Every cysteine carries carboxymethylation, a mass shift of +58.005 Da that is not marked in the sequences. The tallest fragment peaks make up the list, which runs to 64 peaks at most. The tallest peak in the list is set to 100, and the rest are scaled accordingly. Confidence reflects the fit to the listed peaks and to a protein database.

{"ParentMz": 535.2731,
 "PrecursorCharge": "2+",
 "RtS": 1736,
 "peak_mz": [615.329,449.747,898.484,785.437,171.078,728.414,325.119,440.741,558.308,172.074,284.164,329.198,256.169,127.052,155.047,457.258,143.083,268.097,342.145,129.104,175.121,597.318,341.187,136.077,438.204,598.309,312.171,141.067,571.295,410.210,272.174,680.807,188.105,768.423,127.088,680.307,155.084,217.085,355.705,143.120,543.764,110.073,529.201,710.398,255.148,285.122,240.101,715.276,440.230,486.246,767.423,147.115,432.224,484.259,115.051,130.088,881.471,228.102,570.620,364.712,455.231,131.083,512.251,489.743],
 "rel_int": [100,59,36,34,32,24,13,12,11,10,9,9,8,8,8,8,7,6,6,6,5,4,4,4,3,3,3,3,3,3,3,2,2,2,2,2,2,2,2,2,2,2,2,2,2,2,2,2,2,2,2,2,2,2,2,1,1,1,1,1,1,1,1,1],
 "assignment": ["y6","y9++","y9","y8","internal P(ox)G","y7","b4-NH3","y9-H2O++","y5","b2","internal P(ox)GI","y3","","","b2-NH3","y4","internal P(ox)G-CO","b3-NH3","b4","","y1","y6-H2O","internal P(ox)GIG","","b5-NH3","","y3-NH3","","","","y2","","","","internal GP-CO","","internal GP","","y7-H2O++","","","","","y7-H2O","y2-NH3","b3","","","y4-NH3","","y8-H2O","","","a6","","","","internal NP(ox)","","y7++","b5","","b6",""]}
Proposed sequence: GNP(ox)GIGTQGPR
Chance of being right: 0.90
Mods: oxidation on P3
Chemical formula: C43H72N16O16
Theoretical neutral mass: 1068.5312 Da
Mass error: +0.4 ppm
Matched intensity: 86%
Observed mass: 1068.532 Da
Order not shown by the fragments: G1-N2

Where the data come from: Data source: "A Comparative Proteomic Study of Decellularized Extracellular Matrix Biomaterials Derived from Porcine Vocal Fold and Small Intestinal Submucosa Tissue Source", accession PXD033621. The sample was prepared from Sus scrofa. Sample details: material: small intestinal submucosa; treatment: decellularized (commercial). Proteins were cut into peptides with trypsin. Spectrometer: Orbitrap Fusion.